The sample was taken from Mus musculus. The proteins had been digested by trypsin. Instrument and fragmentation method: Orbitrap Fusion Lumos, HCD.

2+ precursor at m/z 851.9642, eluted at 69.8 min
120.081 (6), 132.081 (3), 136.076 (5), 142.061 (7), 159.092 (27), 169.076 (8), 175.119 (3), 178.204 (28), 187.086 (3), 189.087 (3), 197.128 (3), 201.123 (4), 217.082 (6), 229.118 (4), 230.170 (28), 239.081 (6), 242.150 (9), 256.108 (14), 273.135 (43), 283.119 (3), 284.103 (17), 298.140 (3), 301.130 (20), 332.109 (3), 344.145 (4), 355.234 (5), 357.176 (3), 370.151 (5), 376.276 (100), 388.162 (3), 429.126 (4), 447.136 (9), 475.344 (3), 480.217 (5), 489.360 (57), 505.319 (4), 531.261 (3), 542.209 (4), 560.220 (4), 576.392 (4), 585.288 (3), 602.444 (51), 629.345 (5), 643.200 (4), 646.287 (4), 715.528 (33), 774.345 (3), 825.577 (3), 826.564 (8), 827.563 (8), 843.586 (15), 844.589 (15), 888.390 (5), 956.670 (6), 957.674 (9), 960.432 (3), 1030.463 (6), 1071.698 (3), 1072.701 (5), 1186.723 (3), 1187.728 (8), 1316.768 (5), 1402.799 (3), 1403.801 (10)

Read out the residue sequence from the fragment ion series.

Neutral precursor mass: 1701.914 Da, from m/z 851.9642 at charge 2+.

Start at 19.018 (water plus a proton) and follow the y series from the C-terminus:
y1 376.276: +357.258 = K(+229.16)
y2 489.360: +113.084 = L/I
y3 602.444: +113.084 = L/I
y4 715.528: +113.084 = L/I
y5 843.586: +128.058 = Q
y6 956.670: +113.084 = L/I
y7 1071.698: +115.028 = D
y8 1186.723: +115.025 = D
y10 1402.799: +216.076 = a gap, perhaps D + T, or E + S
Spacing between the final y ion and MH+: 300.12 = a gap, perhaps H + Y, or N + W

b-ion series, N-terminus onward, starting at 1.007 (a proton):
b2 301.130: +300.123 = a gap, perhaps H + Y, or N + W
b3 388.162: +87.032 = S

Between the cleavages of b 388.162 and y 1186.723, by the precursor mass: 129.04 = E

So far the sequence reads <gap 300.123>SEDDLQLLLK[TMT6plex], with masses in place of the unread parts. Leu and Ile weigh the same, so both are written L.

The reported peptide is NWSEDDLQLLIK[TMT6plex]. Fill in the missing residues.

Gap 300.123 -> NW (300.122)
Calculated mass 1701.914 Da; observed 1701.914 Da.

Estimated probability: 99%
Peaks accounted for:
- 376.28: y(1)
- 489.36: y(2)
- 602.44: y(3)
- 715.53: y(4)
- 843.59: y(5)
- 956.67: y(6)
- 1071.70: y(7)
- 1186.72: y(8)
- 1402.80: y(10)
- 301.13: b(2)
- 388.16: b(3)
- 826.56: y(5)-NH3
- 283.12: b(2)-H2O
- 284.10: b(2)-NH3
- 370.15: b(3)-H2O
- 273.14: a(2)
- 189.09: internal SE-CO
- 201.12: internal DL-CO
- 217.08: internal SE
- 229.12: internal DL
- 242.15: internal LQ
- 332.11: internal SED
- 344.15: internal DDL
- 355.23: internal LQL
- 357.18: internal DLQ
- 447.14: internal SEDD
- 159.09: Imm-W
- 230.17: cleaved tag
- 827.56: y(5)-NH3 isotope
- 844.59: y(5) isotope